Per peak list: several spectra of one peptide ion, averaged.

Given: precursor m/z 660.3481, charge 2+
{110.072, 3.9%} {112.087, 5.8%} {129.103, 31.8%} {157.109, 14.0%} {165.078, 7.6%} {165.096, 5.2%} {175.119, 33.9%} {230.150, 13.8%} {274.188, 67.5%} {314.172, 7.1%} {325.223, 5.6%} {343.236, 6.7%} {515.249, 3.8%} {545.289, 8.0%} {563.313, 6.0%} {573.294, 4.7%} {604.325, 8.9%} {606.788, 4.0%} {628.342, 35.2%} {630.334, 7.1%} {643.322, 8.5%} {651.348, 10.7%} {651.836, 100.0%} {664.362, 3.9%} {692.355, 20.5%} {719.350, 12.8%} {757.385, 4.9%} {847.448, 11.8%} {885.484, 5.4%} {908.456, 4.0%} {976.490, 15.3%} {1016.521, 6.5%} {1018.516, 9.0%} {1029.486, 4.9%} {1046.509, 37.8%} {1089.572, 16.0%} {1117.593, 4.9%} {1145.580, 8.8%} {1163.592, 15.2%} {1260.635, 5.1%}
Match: RFMKEPQEVR
Confidence: 0.99
Runners-up: none found
Mods: none | Formula: C57H94N18O16S | Protein match: ATP-dependent RNA helicase DeaD (deaD, P0A9P6) | Order not shown by the fragments: P6-E8
Assignments:
m/z 175.119: y(1)
m/z 274.188: y(2)
m/z 628.342: y(5)
m/z 757.385: y(6)
m/z 885.484: y(7)
m/z 1016.521: y(8)
m/z 1163.592: y(9)
m/z 563.313: b(4)
m/z 692.355: b(5)
m/z 1046.509: b(8)
m/z 1145.580: b(9)
m/z 573.294: b(9)++
m/z 157.109: y(1)-H2O
m/z 1029.486: b(8)-NH3
m/z 515.249: b(8)-NH3++
m/z 664.362: a(5)
m/z 1018.516: a(8)
m/z 1117.593: a(9)
m/z 651.348: p-H2O++
m/z 651.836: p-NH3++
m/z 112.087: imm R-NH3

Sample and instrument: Sample: Escherichia coli. MS/MS fragmentation: HCD.